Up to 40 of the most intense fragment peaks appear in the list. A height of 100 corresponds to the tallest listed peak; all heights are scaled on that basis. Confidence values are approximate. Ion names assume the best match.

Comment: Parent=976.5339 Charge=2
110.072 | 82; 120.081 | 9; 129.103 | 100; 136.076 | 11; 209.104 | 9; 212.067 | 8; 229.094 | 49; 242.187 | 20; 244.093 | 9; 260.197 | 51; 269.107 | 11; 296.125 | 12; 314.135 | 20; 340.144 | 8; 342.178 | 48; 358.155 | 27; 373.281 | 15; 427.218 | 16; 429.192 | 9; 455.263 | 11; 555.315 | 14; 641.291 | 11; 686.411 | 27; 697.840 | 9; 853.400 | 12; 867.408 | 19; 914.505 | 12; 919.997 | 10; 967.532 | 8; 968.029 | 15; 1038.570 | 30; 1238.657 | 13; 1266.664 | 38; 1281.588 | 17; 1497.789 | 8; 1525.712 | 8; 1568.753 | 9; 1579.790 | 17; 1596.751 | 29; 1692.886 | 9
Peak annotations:
212.067,b2-NH3
229.094,b2
242.187,y2-H2O
260.197,y2
296.125,PSE-H2O internal
314.135,PSE internal
342.178,b3
373.281,y3
427.218,PSEL internal
455.263,b4
555.315,PSELK internal
686.411,y6
914.505,y8
967.532,prec-H2O++
968.029,prec-NH3++
1038.570,b10
1238.657,y11-H2O
1266.664,b12
1579.790,b15
1692.886,b16
Peptide matches:
1. NNLLAGLRGEPMPSELKL, probability 90%
Theoretical neutral mass: 1951.0561 Da | Bonds covered: 7 of 17 | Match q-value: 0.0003 | Protein match: Glyoxylate reductase/hydroxypyruvate reductase (GRHPR, Q9UBQ7) | Protein positions: 311-328 | Protein's organism: Homo sapiens | Precursor neutral mass: 1951.053 Da | Order not fixed by the main ion series: A5-E10, P11-M12, P13-E15, K17-L18
Further peaks fit a co-eluting peptide: NEFGYSNRVVDLMAHMA, charge 2, m/z 977.45; its peaks: b2 244.093, y3 358.155, y4 429.192, b11 1281.588, b13 1525.712, b14 1596.751

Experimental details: The study's record names Escherichia coli and Homo sapiens. Which protease was used? None; the peptides were measured undigested. Acquisition: HCD on Orbitrap Exploris 480.